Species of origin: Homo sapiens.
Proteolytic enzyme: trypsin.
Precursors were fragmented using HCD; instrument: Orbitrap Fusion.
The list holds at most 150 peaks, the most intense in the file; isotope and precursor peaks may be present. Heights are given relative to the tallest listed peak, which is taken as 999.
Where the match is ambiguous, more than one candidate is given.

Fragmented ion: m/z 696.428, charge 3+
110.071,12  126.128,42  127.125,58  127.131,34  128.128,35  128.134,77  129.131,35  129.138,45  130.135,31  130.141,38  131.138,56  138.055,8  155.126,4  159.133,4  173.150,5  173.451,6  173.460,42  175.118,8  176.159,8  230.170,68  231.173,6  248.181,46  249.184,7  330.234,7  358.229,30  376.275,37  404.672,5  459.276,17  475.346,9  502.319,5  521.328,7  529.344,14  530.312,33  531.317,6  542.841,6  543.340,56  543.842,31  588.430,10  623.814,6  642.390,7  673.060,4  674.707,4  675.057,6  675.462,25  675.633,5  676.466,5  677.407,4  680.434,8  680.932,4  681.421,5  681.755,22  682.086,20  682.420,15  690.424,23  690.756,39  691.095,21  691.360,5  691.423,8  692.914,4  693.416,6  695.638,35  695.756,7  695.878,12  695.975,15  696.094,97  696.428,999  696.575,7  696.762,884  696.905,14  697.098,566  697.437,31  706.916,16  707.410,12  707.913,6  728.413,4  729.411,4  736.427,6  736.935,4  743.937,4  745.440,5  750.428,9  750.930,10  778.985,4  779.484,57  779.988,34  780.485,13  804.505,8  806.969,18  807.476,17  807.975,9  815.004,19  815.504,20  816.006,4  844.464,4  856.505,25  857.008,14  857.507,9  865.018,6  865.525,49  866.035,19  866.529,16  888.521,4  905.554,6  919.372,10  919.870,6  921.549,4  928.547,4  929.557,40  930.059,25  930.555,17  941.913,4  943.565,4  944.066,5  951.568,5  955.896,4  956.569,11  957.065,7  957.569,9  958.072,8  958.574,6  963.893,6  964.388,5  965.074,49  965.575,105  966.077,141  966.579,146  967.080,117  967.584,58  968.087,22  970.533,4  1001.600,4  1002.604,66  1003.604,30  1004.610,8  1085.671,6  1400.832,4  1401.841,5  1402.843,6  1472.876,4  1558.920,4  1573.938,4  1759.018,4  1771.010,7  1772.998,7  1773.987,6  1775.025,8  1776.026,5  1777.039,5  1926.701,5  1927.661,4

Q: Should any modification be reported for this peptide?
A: Yes - a TMT 6/10/11-plex tag on the N-terminus, a TMT 6/10/11-plex tag on K6 and a TMT 6/10/11-plex tag on K13.

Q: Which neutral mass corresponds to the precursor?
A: 2086.262 Da, the result of (m/z minus 1.00728) times 3.

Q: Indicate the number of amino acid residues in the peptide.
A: 13 residues.

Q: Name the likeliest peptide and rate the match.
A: [+229.1629]-QTAPTK[+229.1629]PTESLVK[+229.1629] [firm, 99%]

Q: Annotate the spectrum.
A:
126.128 → tag reporter
127.125 → tag reporter
127.131 → tag reporter
128.128 → tag reporter
128.134 → tag reporter
129.131 → tag reporter
129.138 → tag reporter
130.135 → tag reporter
130.141 → tag reporter
131.138 → tag reporter
230.170 → cleaved tag
231.173 → cleaved tag 13C
330.234 → a1
358.229 → b1
376.275 → y1
459.276 → b2
475.346 → y2
502.319 → a3
530.312 → b3
531.317 → b3 13C
543.340 → b6++
543.842 → b6++ 13C
588.430 → y3
642.390 → b8++
675.462 → y4
676.466 → y4 13C
680.434 → y8++
680.932 → y8++ 13C
690.424 → precursor-H2O+++
690.756 → precursor-NH3+++
691.095 → precursor-NH3+++ 13C
691.423 → precursor-NH3+++ 13C2
696.428 → precursor+++
696.762 → precursor+++ 13C
697.098 → precursor+++ 13C2
697.437 → precursor+++ 13C3
706.916 → b9++
728.413 → b5
729.411 → b5 13C
750.428 → b10++
750.930 → b10++ 13C
779.484 → y10++
779.988 → y10++ 13C
780.485 → y10++ 13C2
804.505 → y5
806.969 → b11++
807.476 → b11++ 13C
807.975 → b11++ 13C2
815.004 → y11++
815.504 → y11++ 13C
816.006 → y11++ 13C2
856.505 → b12++
857.008 → b12++ 13C
857.507 → b12++ 13C2
865.525 → y12++
888.521 → y6-NH3
905.554 → y6
1002.604 → y7
1003.604 → y7 13C
1004.610 → y7 13C2
1085.671 → b6

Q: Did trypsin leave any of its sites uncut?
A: It has none.

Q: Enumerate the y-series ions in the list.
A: y1, y2, y3, y4, y5, y6, y7, y8, y10, y11 and y12.

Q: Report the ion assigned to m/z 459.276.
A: m/z 459.276 = b2; the first 2 residues (QT), charge 1+.